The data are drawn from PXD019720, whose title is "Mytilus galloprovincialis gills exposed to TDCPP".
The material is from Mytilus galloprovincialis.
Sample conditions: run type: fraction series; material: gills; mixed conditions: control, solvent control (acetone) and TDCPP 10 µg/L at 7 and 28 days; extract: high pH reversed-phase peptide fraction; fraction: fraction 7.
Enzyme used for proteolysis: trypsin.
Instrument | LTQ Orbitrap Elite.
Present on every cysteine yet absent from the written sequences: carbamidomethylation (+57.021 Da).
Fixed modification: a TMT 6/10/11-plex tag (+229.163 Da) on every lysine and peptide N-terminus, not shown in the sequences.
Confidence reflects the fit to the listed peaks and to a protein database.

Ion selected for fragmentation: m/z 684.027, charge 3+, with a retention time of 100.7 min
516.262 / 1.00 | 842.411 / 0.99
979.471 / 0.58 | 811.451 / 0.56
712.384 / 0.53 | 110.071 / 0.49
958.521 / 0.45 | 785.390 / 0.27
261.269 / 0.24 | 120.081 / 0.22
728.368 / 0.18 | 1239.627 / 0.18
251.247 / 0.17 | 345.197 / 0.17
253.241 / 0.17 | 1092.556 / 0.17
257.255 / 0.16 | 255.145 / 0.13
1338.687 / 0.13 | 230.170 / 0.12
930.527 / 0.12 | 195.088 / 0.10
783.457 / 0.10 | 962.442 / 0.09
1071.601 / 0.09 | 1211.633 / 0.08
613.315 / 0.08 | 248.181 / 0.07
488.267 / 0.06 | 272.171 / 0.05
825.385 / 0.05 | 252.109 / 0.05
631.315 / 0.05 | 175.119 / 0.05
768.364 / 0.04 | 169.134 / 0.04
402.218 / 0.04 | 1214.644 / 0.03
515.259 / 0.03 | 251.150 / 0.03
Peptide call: N[Deamidated]GNPVVFIHGGPGGGTSPR (0.99)
Monoisotopic mass: 2049.0595 Da; Precursor neutral mass: 2049.059 Da; Residues whose order the peaks leave open: G13-S17
Peak annotations: y1 = 175.119; y2 = 272.171; y7 = 631.315; y8 = 728.368; y9 = 785.390; y10 = 842.411; y11 = 979.471; y12 = 1092.556; y13 = 1239.627; y14 = 1338.687; b1 = 345.197; b2 = 402.218; b3 = 516.262; b4 = 613.315; b5 = 712.384; b6 = 811.451; b7 = 958.521; b8 = 1071.601; y2-NH3 = 255.145; y9-NH3 = 768.364; y10-NH3 = 825.385; y11-NH3 = 962.442; a3 = 488.267; a6 = 783.457; a7 = 930.527; int HG = 195.088; int IH = 251.150; int HGG = 252.109; Imm-H = 110.071; Imm-F = 120.081; tag ion = 230.170